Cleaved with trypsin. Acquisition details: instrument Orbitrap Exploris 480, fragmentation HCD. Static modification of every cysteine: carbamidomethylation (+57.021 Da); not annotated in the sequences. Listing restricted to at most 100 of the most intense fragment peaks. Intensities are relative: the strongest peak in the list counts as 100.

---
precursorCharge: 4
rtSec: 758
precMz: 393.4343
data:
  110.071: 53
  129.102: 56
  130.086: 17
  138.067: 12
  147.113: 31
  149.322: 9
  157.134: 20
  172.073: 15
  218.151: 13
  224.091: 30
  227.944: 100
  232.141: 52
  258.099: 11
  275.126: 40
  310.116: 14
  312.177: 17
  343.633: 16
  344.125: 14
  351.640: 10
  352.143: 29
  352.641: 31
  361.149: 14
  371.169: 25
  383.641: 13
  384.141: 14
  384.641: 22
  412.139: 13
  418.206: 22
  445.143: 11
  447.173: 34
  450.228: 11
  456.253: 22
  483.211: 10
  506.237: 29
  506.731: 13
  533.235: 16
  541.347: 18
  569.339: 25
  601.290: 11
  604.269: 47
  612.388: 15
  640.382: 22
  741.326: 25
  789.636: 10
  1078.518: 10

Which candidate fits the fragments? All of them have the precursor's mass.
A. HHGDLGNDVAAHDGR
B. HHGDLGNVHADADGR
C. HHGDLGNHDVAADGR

Candidate B: HHGDLGNVHADADGR.

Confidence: high, 99%
Fragment assignments: 232.141 is y2, 418.206 is y4, 533.235 is y5, 604.269 is y6, 741.326 is y7, 371.169 is y7²⁺, 506.237 is y10²⁺, 275.126 is b2, 138.067 is b2²⁺, 447.173 is b4, 224.091 is b4²⁺, 310.116 is HGD internal, 110.071 is immonium H